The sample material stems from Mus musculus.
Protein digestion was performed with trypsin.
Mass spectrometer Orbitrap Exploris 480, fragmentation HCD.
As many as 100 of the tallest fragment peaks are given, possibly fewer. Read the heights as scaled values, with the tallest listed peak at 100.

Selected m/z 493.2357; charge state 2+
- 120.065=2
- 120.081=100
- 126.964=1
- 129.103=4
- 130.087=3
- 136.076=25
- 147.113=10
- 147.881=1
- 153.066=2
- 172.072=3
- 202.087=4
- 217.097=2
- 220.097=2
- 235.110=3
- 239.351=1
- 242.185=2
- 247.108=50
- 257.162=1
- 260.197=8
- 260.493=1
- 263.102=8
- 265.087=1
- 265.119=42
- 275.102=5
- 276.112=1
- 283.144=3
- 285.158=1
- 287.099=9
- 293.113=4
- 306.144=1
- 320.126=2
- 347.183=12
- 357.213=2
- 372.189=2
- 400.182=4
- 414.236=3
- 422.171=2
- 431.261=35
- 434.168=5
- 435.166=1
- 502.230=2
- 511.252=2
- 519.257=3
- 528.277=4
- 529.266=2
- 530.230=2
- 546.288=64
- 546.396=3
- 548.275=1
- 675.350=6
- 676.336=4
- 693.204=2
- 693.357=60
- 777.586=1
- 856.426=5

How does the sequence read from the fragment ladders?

Precursor record: m/z 493.2357 | charge 2+ | neutral mass 984.457 Da.

From the C-terminus, the y series, with water plus one proton (19.018) as its origin:
y1 147.113: +128.095 = K
y2 260.197: +113.084 = L/I
y4 431.261: +171.064 = a gap, perhaps G + N
y5 546.288: +115.027 = D
y6 693.357: +147.069 = F
y7 856.426: +163.069 = Y
Interval from the last y ion to the full peptide (MH+): 129.04 = E

That gives EYFD[gap 171.064]LK; these steps do not settle the rest. L = Leu or Ile.

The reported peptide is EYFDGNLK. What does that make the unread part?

The gap of 171.064 is GN, calculated 171.064.
Its calculated mass is 984.455 Da, and the precursor gives 984.457.

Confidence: 99%
Peak identities:
  120.081 imm F
  546.288 y5
  693.357 y6
  265.119 a2
  431.261 y4
  136.076 imm Y
  347.183 y6++
  147.113 y1
  287.099 internal DGN
  260.197 y2
  263.102 internal FD
  675.350 y6-H2O
  275.102 b2-H2O
  434.168 internal FDGN
  856.426 y7
  293.113 b2
  676.336 y6-NH3
  528.277 y5-H2O
  129.103 y1-H2O
  400.182 internal DGNL
  130.087 y1-NH3
  414.236 y4-NH3
  235.110 internal FD-CO
  172.072 internal GN
  357.213 y3-NH3
  422.171 b3-H2O
  242.185 y2-H2O
  320.126 internal FDG
  529.266 y5-NH3
  285.158 internal GNL